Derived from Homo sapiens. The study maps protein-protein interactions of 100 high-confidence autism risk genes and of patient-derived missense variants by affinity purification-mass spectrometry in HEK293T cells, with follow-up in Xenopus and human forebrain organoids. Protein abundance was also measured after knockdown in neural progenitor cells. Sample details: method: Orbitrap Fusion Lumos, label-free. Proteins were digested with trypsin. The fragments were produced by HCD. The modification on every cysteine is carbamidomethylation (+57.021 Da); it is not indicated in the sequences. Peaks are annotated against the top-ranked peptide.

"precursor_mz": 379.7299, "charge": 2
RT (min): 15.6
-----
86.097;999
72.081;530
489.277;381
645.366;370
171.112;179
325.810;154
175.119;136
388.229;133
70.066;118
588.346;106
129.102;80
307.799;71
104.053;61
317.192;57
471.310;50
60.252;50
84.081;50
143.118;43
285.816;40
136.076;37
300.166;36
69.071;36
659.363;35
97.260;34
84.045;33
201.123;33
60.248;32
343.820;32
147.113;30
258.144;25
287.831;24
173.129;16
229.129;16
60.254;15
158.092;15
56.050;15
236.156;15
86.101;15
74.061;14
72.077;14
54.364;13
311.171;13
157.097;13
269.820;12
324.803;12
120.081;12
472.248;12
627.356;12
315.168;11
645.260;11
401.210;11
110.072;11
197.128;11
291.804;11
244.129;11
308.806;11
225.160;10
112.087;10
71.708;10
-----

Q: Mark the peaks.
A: 175.119 y1, 489.277 y4, 588.346 y5, 645.366 y6, 171.112 b2, 158.092 y1-NH3, 229.129 y2-NH3, 472.248 y4-NH3, 627.356 y6-H2O, 143.118 a2, 129.102 GV-CO internal, 157.097 GV internal, 244.129 KD internal, 315.168 KDA internal, 72.081 imm(V), 84.081 imm(K-NH3), 86.097 imm(L/I), 112.087 imm(R-NH3)

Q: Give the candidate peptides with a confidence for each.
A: LGVKDAR
Est. probability: 0.90
Other contenders: nothing close

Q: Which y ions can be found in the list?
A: y1, y4, y5 and y6.

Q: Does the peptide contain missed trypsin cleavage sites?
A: After K4; 1 in total.

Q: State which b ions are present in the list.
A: b2.